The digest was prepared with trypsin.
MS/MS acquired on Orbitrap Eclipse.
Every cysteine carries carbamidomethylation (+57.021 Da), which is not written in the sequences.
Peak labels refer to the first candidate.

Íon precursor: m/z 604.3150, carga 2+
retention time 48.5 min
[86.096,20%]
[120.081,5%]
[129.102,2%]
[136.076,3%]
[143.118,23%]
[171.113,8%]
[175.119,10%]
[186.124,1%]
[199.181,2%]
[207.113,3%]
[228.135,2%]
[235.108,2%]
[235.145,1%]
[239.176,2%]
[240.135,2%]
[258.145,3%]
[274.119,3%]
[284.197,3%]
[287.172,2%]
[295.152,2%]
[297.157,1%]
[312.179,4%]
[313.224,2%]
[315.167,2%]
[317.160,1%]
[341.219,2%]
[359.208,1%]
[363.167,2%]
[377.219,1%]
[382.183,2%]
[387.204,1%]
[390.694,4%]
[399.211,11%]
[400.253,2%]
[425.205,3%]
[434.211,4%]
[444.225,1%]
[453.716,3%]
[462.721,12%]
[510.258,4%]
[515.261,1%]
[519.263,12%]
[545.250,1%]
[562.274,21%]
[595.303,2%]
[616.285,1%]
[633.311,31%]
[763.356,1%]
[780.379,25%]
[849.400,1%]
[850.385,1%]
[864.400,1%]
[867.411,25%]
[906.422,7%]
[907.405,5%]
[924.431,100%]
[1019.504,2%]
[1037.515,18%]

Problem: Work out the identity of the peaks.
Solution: 924.431 (y8), 633.311 (y5), 780.379 (y6), 867.411 (y7), 143.118 (a2), 562.274 (y4), 86.096 (imm. L/I), 1037.515 (y9), 462.721 (y8++), 519.263 (y9++), 399.211 (y3), 175.119 (y1), 171.113 (b2), 906.422 (y8-H2O), 120.081 (imm. F), 907.405 (y8-NH3), 434.211 (y7++), 510.258 (y9-H2O++), 312.179 (y2), 390.694 (y6++), 207.113 (internal SF-CO), 453.716 (y8-H2O++), 136.076 (imm. Y), 284.197 (b3), 425.205 (y7-H2O++), 258.145 (internal IGS), 341.219 (b4), 363.167 (internal GSFA), 382.183 (y3-NH3), 295.152 (y2-NH3), 240.135 (internal IGS-H2O), 235.108 (internal SF), 313.224 (a4), 1019.504 (y9-H2O), 616.285 (y5-NH3), 317.160 (y5++), 545.250 (y4-NH3), 849.400 (y7-H2O), 850.385 (y7-NH3), 763.356 (y6-NH3)

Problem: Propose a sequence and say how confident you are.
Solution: GLIGSFAYSHR - 0.99

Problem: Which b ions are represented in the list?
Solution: b2, b3 and b4.